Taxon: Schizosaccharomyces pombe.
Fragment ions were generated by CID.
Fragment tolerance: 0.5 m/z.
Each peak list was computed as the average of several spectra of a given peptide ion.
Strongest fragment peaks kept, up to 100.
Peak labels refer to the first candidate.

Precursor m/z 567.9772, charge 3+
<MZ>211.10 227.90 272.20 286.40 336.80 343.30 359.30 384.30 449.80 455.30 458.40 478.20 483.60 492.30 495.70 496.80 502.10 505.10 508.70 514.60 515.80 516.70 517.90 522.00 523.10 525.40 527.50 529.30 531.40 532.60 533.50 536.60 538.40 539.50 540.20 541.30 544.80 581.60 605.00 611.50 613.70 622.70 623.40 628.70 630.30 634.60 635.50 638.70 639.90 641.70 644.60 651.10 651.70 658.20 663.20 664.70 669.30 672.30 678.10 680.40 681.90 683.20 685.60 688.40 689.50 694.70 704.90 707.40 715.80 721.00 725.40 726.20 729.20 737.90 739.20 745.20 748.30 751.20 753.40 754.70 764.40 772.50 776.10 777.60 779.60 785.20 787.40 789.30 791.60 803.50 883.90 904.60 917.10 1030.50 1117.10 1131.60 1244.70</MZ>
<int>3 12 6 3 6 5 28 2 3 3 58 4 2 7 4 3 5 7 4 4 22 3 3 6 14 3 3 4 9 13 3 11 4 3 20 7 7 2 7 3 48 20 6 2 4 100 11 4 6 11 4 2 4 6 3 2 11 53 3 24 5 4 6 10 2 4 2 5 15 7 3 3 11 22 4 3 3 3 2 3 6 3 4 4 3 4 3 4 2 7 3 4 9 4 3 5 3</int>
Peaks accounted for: 227.90 -> b2; 272.20 -> y2; 359.30 -> y3; 458.40 -> y4; 515.80 -> b9²⁺; 523.10 -> y9-H2O²⁺ or y9-NH3²⁺; 613.70 -> b11-H2O²⁺; 622.70 -> b11²⁺; 672.30 -> y6; 680.40 -> y12²⁺; 715.80 -> b13²⁺; 729.20 -> y13-H2O²⁺ or y13-NH3²⁺; 737.90 -> y13²⁺; 917.10 -> b8; 1030.50 -> b9; 1131.60 -> b10
Candidate sequences:
1) NLDPSLYNITLVSPR (99%)
Modified residues: none | Formula: C76H124N20O24 | Share of listed intensity explained: 43%